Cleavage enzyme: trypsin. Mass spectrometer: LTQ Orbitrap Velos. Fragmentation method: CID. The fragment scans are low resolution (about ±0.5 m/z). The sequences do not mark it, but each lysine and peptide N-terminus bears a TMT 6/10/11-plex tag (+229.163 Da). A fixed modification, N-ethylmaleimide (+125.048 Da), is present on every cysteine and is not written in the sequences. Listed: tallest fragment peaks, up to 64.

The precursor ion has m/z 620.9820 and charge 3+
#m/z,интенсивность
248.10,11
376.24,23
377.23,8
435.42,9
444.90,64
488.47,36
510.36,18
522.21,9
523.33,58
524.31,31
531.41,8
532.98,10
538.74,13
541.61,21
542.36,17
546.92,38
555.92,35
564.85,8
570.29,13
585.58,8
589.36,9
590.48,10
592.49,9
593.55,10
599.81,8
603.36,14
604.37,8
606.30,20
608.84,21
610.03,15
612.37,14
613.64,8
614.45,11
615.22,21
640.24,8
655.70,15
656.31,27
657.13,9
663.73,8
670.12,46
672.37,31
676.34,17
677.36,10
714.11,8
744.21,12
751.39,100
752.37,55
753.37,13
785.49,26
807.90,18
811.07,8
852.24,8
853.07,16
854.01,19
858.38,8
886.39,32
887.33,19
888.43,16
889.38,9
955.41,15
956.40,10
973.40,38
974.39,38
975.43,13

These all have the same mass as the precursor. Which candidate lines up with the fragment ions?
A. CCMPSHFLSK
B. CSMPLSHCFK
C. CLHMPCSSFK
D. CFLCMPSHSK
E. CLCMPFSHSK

Option B. Matched ions (b and y): 1 for A, 13 for B, 4 for C, 1 for D and 2 for E.

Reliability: firm, 99%
Peaks accounted for: 376.24 [y(1)], 523.33 [y(2)], 751.39 [y(3)], 888.43 [y(4)], 444.90 [y(4)(2+)], 488.47 [y(5)(2+)], 593.55 [y(7)(2+)], 676.34 [b(3)], 886.39 [b(5)], 973.40 [b(6)], 555.92 [b(7)(2+)], 670.12 [b(8)(2+)], 955.41 [b(6)-H2O], 546.92 [b(7)-H2O(2+)], 615.22 [precursor-H2O(3+)], 377.23 [y(1) isotope], 752.37 [y(3) isotope], 887.33 [b(5) isotope], 889.38 [y(4) isotope], 956.40 [b(6)-H2O isotope]